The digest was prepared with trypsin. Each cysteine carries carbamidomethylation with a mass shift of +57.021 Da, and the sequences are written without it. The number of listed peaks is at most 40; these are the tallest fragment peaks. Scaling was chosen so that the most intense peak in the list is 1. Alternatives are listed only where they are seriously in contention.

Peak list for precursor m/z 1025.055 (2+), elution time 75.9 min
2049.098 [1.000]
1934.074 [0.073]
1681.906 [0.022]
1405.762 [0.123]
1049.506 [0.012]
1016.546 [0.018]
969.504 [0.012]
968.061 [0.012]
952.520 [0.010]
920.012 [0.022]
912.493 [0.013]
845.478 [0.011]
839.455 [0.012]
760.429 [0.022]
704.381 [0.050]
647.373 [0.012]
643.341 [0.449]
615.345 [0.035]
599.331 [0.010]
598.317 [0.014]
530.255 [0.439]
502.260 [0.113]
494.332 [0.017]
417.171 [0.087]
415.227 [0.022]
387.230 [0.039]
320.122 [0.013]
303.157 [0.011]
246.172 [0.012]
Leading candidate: DPFGLIPVALGHEGTGEIVK (prob. 90%)
PTMs: none
Calculated mass: 2048.0942 Da
Intensity explained: 85%
Bond coverage: 7 of 19
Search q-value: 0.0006
What each peak is: parent = 2049.10, b6 = 643.34, b5 = 530.26, a5 = 502.26, b4 = 417.17, y19 = 1934.07, a6 = 615.35, y15++ = 760.43, parent-NH3++ = 1016.55, b8 = 839.46, y9 = 969.50, y17++ = 845.48